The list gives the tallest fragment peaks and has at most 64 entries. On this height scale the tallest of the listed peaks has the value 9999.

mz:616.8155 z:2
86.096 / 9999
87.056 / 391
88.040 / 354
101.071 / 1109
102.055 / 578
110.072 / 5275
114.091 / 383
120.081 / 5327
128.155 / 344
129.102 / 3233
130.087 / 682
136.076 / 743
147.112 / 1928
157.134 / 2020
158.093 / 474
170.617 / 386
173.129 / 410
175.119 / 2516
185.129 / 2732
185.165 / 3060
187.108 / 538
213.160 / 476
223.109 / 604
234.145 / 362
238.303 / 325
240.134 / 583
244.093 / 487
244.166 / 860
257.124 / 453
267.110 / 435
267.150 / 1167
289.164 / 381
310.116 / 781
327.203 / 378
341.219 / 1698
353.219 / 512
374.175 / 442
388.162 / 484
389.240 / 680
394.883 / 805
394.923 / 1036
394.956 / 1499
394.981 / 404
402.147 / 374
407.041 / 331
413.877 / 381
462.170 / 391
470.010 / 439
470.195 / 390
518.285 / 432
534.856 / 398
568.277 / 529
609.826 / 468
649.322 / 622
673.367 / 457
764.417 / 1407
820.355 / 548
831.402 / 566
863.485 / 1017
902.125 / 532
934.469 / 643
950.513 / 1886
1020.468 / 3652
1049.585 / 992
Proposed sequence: VLNEQMELEK
Reliability: very high, 99%
Modifications: none
Chemical formula: C52H89N13O19S
Theoretical neutral mass: 1231.6118 Da
Error: +3.7 ppm
Explained intensity: 37%
Cleavages seen: 6 of 9
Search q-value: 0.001
Observed mass: 1231.616 Da
Identified fragments: y(1) (147.11), y(3) (389.24), y(4) (518.29), y(5) (649.32), y(8) (1020.47), b(2) (213.16), b(3) (327.20), y(1)-H2O (129.10), y(1)-NH3 (130.09), a(2) (185.17), int MEL (374.18), L/I immonium (86.10), N immonium (87.06), Q immonium (101.07), E immonium (102.06)

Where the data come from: The sample was obtained from Schistosoma mansoni. Sample conditions: material: esophageal fragment; time: adult, 45 days after mouse infection. Proteins were cut into peptides with trypsin.